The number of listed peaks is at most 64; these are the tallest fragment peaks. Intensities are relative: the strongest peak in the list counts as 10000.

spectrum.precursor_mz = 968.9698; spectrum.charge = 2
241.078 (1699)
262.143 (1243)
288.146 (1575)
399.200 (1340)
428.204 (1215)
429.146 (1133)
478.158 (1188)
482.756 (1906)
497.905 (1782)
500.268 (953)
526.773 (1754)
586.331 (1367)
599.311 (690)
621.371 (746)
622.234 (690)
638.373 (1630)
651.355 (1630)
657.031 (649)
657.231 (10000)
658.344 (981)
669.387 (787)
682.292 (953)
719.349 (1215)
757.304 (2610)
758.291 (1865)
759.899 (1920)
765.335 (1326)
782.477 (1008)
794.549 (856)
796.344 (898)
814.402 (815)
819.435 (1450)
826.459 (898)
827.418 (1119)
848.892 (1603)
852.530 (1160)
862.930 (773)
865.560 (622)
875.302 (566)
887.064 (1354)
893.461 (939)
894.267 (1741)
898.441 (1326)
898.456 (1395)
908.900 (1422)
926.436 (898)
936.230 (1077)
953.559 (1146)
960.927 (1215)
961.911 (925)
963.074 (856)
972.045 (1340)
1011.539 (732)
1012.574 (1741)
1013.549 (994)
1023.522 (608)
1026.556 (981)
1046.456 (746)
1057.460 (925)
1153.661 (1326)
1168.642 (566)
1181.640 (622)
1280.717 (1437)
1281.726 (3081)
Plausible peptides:
1. EEIKPVMALGIVPMC[Carbamidomethyl]SY (favoured)
2. EEIKPVMALGLVPMC[Carbamidomethyl]SY (outside chance)
Measured neutral mass: 1935.925 Da
Ions assigned, taking the likeliest candidate: 241.078 -> b2-H2O; 399.200 -> int PVMA; 429.146 -> y3; 500.268 -> b4; 657.231 -> y5; 827.418 -> b7; 898.456 -> b8; 1011.539 -> b9; 1181.640 -> b11; 1280.717 -> b12

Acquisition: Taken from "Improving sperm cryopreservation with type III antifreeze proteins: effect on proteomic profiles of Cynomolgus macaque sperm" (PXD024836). The sample: organism: Macaca fascicularis; material: sperm. Proteins were proteolysed with trypsin. Note that the instrument was timsTOF Pro.